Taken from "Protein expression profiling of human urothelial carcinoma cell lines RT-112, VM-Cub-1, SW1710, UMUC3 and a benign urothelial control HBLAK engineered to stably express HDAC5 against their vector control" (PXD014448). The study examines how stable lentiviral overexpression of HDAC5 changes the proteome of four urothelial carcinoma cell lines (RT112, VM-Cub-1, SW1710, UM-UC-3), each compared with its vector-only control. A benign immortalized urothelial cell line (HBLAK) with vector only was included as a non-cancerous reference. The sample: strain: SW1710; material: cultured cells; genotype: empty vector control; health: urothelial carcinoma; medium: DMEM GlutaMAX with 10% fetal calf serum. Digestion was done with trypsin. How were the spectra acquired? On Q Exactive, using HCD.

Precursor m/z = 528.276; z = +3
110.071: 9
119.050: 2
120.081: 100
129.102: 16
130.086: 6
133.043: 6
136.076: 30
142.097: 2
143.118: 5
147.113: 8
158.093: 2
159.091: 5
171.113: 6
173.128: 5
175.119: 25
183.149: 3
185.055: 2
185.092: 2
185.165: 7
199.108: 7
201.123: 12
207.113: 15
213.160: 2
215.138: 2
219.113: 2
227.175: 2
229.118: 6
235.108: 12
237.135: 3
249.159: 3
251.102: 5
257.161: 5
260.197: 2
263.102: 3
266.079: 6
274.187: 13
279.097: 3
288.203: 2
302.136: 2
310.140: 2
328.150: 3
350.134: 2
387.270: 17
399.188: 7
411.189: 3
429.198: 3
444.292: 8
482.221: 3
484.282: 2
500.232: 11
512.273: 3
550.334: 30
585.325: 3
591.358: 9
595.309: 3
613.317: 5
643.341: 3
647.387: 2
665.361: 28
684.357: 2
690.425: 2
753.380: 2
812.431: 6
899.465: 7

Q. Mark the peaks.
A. 175.119 (y1), 274.187 (y2), 387.270 (y3), 550.334 (y4), 665.361 (y5), 812.431 (y6), 899.465 (y7), 199.108 (b2), 429.198 (b4), 500.232 (b5), 613.317 (b6), 684.357 (b7), 158.093 (y1-NH3), 257.161 (y2-NH3), 411.189 (b4-H2O), 482.221 (b5-H2O), 595.309 (b6-H2O), 753.380 (b8-H2O), 171.113 (a2), 585.325 (a6), 185.165 (IV-CO internal), 207.113 (SF-CO internal), 213.160 (IV internal), 235.108 (SF internal), 251.102 (DY-CO internal), 263.102 (FD internal), 279.097 (DY internal), 302.136 (TEA internal), 310.140 (PTE-H2O internal), 328.150 (PTE internal), 350.134 (SFD internal), 399.188 (PTEA internal), 512.273 (PTEAL internal), 120.081 (Imm-F), 136.076 (Imm-Y)

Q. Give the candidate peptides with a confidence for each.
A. TPTEALASFDYIVR
Match probability: 0.98

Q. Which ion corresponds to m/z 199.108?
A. mz=199.108; ion=b2; description=the first 2 residues (TP), charge 1+

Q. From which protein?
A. Prostaglandin E synthase 2 (PTGES2, Q9H7Z7), residues 253 to 266.

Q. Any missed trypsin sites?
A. Zero missed sites.